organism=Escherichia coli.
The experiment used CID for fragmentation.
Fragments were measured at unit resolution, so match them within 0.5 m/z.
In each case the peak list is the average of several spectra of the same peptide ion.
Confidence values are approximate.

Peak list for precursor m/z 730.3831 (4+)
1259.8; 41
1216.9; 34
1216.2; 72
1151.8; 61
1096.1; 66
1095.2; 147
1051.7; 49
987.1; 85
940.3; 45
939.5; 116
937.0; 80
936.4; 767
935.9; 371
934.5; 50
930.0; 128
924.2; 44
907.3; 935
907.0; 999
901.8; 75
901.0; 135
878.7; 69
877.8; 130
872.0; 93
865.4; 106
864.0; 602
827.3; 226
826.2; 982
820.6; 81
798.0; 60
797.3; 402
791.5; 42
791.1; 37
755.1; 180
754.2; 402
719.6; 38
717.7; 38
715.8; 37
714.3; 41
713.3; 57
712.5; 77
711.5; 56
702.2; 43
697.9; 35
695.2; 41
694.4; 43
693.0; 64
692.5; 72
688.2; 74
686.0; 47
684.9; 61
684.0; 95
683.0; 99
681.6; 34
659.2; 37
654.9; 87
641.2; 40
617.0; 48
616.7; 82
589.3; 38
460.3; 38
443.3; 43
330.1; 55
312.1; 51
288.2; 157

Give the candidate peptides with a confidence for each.
ISELSEGQIDTLRDEVAKFVVEGDLR, almost certain, 99%

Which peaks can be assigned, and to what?
288.2 y2 +LR, 460.3 y4 +GD, 589.3 y5 +E, 934.5 y8 +FVV, 924.2 y16++, 654.9 y17+++ +D, 754.2 y20+++ +GQI, 797.3 y21+++ +E, 826.2 y22+++ +S, 864.0 y23+++ +L, 907.0 y24+++ +E, 935.9 y25+++ +S, 330.1 b3 +ISE, 443.3 b4 +L, 659.2 b6 +SE, 877.8 b24+++, 901.0 y24-H2O+++, 930.0 y25-H2O+++, 312.1 b3-H2O, 939.5 b9-H2O, 616.7 y16+++ or y11++

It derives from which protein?
Small ribosomal subunit protein uS13 (rpsM, P0A7S9), residues 45 to 70.

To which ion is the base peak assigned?
You are looking at y24+++ at m/z 907.0, which corresponds to the last 24 residues (ELSEGQIDTLRDEVAKFVVEGDLR), charge 3+.